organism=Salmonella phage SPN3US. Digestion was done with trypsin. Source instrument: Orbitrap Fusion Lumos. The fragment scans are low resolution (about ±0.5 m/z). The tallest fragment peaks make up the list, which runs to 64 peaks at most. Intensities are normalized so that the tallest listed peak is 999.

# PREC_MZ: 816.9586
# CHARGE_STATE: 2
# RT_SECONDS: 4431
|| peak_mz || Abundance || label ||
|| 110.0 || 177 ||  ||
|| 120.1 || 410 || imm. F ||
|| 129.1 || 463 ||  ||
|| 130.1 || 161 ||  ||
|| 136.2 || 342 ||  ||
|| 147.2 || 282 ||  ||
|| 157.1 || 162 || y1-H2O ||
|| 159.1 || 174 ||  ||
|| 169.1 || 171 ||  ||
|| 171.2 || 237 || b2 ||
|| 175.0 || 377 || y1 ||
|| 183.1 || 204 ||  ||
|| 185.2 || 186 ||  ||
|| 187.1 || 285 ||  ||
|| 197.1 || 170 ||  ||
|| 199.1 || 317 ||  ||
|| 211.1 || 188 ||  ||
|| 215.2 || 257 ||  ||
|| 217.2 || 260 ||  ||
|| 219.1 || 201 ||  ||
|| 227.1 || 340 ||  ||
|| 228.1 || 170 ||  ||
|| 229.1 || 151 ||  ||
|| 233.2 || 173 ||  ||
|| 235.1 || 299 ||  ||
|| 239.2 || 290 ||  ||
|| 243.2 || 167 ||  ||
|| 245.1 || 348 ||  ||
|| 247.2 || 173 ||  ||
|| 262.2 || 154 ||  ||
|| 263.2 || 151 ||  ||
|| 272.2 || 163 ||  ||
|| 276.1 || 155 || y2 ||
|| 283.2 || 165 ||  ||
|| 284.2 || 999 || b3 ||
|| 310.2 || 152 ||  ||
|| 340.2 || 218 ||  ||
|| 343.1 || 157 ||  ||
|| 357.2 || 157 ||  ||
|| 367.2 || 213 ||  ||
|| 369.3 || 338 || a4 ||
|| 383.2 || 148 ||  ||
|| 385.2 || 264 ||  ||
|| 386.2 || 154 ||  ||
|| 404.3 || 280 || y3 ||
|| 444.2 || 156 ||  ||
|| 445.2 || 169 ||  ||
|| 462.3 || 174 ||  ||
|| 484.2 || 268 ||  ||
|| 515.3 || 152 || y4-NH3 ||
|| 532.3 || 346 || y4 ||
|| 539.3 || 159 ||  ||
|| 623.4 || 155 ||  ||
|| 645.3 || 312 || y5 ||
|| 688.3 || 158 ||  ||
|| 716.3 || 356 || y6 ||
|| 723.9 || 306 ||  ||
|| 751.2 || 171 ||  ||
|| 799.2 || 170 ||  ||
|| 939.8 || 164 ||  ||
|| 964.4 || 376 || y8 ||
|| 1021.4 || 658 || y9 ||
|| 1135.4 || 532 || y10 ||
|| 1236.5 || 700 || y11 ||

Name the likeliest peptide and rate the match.
IGIITNGFTALQQTR, 99%

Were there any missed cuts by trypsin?
No.

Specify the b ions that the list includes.
b2 and b3.